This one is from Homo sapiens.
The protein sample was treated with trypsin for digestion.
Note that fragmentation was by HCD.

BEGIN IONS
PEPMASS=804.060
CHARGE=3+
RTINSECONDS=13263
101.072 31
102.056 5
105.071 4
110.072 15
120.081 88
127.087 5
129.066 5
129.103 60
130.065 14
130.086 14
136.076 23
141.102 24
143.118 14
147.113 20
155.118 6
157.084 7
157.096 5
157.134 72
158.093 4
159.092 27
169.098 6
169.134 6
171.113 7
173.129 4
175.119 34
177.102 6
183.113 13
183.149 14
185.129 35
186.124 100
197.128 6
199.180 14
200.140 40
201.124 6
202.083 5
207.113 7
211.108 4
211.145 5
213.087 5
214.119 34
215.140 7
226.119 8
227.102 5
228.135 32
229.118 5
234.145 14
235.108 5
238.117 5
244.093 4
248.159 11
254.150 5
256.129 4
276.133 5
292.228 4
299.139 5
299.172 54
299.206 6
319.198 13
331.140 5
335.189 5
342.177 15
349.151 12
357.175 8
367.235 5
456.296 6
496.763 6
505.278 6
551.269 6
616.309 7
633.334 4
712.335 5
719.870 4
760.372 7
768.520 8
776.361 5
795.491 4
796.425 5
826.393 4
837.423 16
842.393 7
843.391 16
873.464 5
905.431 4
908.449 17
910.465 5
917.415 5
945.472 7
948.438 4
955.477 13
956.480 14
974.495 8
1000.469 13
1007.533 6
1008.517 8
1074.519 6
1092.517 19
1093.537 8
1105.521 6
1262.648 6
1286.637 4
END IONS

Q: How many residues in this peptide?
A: Residues: 21.

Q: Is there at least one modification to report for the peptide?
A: Yes (carbamidomethylation on C10).

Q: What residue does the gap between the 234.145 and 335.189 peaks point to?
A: Here the gap is 101.044, a match for threonine (T) with its residue mass of 101.048.

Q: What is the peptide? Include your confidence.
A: AININSFVEC[Carbamidomethyl]GIHLYQESTSK, very strong, 99%

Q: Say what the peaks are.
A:
101.072,Q immonium
102.056,E immonium
110.072,H immonium
120.081,F immonium
129.103,y1-H2O
130.086,y1-NH3
136.076,Y immonium
147.113,y1
157.134,a2
159.092,y3-H2O^2
185.129,b2
234.145,y2
299.172,b3
331.140,int(NSF-H2O)
335.189,y3
342.177,int(NIN)
349.151,int(NSF)
551.269,y5
776.361,y13^2
842.393,y7
955.477,y8
956.480,y8 isotope
1074.519,y9-H2O
1262.648,y11

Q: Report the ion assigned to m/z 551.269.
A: m/z 551.269 represents y5, namely the last 5 residues (ESTSK), charge 1+.

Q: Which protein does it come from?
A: NLR family CARD domain-containing protein 4 (NLRC4, Q9NPP4), residues 548 to 568.

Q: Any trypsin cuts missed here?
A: No, none.

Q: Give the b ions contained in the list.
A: b2 and b3.